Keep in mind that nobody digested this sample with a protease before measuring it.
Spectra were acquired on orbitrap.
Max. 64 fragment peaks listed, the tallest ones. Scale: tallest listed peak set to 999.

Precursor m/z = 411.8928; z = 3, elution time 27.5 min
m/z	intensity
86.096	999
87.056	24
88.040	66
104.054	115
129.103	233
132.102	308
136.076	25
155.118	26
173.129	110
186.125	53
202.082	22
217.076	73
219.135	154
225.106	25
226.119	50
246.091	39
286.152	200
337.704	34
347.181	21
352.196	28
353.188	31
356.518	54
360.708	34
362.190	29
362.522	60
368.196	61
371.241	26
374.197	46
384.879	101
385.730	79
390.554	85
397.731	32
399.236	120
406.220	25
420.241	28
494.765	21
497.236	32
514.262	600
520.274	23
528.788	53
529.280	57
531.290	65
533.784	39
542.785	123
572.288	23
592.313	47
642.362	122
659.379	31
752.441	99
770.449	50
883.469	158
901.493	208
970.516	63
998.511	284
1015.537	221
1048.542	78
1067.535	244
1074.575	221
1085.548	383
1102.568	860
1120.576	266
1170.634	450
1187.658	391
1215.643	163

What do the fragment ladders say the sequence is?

Neutral precursor mass: 1232.657 Da, from m/z 411.8928 at charge 3+.

The y ions, taken from the C-terminus, build up from water plus a proton (19.018):
y1 132.102: +113.084 = L/I
y2 219.135: +87.033 = S
y ion 592.313: +373.178 = a gap of unknown composition
The whole peptide (MH+) lies 641.35 above the last y ion, matching a gap of unknown composition

b series, N-terminal end first, starting from the mass of a proton (1.007):
b2 286.152: +285.145 = a gap that fits E + R, or V + W (order open)
b3 399.236: +113.084 = L/I
b4 514.262: +115.026 = D
b5 642.362: +128.100 = K
b6 770.449: +128.087 = K
b7 901.493: +131.044 = M
b8 1015.537: +114.044 = N
b9 1102.568: +87.031 = S
From the final b ion to the whole peptide (MH+ minus water): 113.09 = L/I

So far the sequence reads [285.145]LDKKMNSL, with masses in place of the unread parts. L = Leu or Ile.

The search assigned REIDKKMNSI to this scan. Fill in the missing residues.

The gap of 285.145 is RE, calculated 285.144.
Whole peptide: calculated 1232.655 Da, measured 1232.657.

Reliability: firm, 99%
Labelled peaks: 86.10 imm L/I | 1102.57 b9 | 514.26 b4 | 1085.55 b9-NH3 | 132.10 y1 | 998.51 b8-NH3 | 1015.54 b8 | 1074.58 a9 | 901.49 b7 | 286.15 b2 | 219.14 y2 | 542.79 b9-H2O^2 | 642.36 b5 | 399.24 b3 | 104.05 imm M | 752.44 b6-H2O | 385.73 b6^2 | 88.04 imm D | 770.45 b6 | 592.31 y5 | 246.09 internal-MN | 360.71 y6^2 | 497.24 b4-NH3 | 352.20 y6-NH3^2 | 371.24 a3 | 406.22 p-NH3^3 | 87.06 imm N | 202.08 internal-NS